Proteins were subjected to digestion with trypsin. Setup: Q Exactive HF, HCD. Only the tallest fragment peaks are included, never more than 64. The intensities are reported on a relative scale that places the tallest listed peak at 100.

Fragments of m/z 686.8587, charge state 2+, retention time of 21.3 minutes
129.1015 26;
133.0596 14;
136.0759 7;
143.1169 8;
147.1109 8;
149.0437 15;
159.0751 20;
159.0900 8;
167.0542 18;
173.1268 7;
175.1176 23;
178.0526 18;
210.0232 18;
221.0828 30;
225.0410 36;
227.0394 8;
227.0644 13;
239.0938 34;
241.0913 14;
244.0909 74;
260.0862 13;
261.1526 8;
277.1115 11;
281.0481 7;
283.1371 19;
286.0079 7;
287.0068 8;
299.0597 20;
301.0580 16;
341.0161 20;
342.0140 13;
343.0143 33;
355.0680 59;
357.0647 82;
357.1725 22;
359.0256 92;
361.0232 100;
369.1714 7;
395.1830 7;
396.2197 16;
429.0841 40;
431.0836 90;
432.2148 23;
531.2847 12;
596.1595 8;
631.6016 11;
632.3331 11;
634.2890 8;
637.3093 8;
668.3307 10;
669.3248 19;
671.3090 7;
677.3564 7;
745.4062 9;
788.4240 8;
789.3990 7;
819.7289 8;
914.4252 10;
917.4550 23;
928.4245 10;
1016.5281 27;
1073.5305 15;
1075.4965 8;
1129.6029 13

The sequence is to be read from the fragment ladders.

The precursor has m/z 686.8587 and charge 2+, which gives a neutral mass of 1371.703 Da.

y-ion series, C-terminus onward, starting at 19.018 (water plus a proton):
y1 147.1109: +128.0931 = K
y2 261.1526: +114.0417 = N
y4 432.2148: +171.0622 = tentatively G + N, order unknown
y5 531.2847: +99.0699 = V
y6 632.3331: +101.0484 = T
y7 745.4062: +113.0731 = L/I
y8 917.4550: +172.0488 = D(+57.02)
y9 1016.5281: +99.0731 = V
y10 1129.6029: +113.0748 = L/I
From the final y ion to the whole peptide (MH+): 243.11 = tentatively D + K, or G + W, order unknown

b ions in order from the N-terminus, measured from a proton (1.007):
b2 244.0909: +243.0836 = tentatively D + Q, or E + N, or G + W, order unknown
b3 357.1725: +113.0816 = L/I

These singly charged ions give only part of the sequence: <gap 243.0836>LVD[Carbamidomethyl]LTV<gap 171.0622>NK. Read L as L or I.

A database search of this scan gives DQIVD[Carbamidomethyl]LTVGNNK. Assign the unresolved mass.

The gap of 243.0836 is DQ, calculated 243.086.
The gap of 171.0622 is GN, calculated 171.064.
Calculated mass 1371.699 Da; observed 1371.703 Da.

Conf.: fairly confident, 90%
Fragment matches: 147.11 (y1); 261.15 (y2); 432.21 (y4); 531.28 (y5); 632.33 (y6); 745.41 (y7); 917.46 (y8); 1016.53 (y9); 1129.60 (y10); 244.09 (b2); 357.17 (b3); 129.10 (y1-H2O); 227.06 (b2-NH3)